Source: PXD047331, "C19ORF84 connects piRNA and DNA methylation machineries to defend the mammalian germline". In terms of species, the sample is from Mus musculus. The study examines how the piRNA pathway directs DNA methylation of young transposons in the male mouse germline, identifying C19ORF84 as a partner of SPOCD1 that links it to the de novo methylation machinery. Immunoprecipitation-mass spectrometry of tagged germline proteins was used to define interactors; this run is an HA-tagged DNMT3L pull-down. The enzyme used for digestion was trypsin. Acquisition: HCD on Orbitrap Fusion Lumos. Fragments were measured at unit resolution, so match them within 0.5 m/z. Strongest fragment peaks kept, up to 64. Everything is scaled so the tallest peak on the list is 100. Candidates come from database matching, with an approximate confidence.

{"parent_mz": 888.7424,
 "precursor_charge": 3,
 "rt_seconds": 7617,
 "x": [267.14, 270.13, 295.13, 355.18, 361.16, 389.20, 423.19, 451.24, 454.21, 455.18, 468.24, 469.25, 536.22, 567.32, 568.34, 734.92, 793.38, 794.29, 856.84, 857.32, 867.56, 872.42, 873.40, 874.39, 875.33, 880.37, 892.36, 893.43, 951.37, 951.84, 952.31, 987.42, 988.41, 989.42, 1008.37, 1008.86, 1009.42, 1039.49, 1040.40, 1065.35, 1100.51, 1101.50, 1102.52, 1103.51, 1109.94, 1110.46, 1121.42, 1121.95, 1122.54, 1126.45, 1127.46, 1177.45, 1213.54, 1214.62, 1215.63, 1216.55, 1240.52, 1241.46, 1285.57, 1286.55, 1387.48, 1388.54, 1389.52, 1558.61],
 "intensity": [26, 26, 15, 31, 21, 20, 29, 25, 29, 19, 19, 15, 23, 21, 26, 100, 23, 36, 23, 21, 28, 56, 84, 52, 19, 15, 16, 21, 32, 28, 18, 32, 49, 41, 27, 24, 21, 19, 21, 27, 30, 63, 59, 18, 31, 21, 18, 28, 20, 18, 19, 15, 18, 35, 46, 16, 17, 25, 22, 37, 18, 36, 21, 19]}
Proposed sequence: M(ox)FQLINPQYHFSEDYLEC(cam)VSK
Reliability: fairly high
Other contenders: none close
Modified residues: oxidation on M1 and carbamidomethylation on C18 | Calculated monoisotopic mass: 2663.2036 Da | Precursor mass error: +0.7 ppm | Explained intensity: 15% | Bond coverage: 6 of 20 | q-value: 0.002 | Species: Mus musculus | Observed mass: 2663.205 Da | Residues the ladder does not order: M1-F2, P7-Q8, Y9-K21
Annotation:
a2	267.14
b2	295.13
b3	423.19
b4	536.22
y7-H2O	880.37
y15^2+	951.37
b8	988.41
y16^2+	1008.37
y17^2+	1065.35
y18^2+	1121.95